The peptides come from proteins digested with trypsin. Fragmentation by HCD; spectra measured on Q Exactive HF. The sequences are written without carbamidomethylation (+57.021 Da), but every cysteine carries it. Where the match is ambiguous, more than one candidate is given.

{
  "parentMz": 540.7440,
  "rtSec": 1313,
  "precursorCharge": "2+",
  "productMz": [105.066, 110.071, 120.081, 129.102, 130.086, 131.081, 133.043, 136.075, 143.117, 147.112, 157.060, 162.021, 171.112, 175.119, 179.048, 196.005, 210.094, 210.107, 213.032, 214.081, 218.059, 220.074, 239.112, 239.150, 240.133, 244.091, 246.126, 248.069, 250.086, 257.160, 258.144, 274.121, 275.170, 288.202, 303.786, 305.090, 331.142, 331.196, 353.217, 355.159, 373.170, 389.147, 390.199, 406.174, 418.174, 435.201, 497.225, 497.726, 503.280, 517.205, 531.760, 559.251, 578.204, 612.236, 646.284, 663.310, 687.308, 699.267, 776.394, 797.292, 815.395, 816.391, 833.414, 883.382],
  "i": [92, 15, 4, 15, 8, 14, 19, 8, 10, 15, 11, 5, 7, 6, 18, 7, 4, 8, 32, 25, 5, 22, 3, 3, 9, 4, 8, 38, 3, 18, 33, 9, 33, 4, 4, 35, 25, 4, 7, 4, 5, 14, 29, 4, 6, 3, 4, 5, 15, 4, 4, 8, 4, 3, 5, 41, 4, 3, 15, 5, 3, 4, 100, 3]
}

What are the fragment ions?
147.112 y1 +K, 275.170 y2 +Q, 435.201 y3 +C, 663.310 y5 +EV, 258.144 b2 +EK, 418.174 b3 +C, 646.284 b5 +EV, 129.102 y1-H2O, 130.086 y1-NH3, 257.160 y2-H2O, 240.133 b2-H2O, 133.043 imm C(cam)

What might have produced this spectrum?
EKCEVCQK
Confidence: 98%

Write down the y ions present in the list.
y1, y2, y3 and y5.

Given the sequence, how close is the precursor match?
Against the calculated m/z of 540.7443, the error is -0.5 ppm.

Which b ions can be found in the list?
b2, b3 and b5.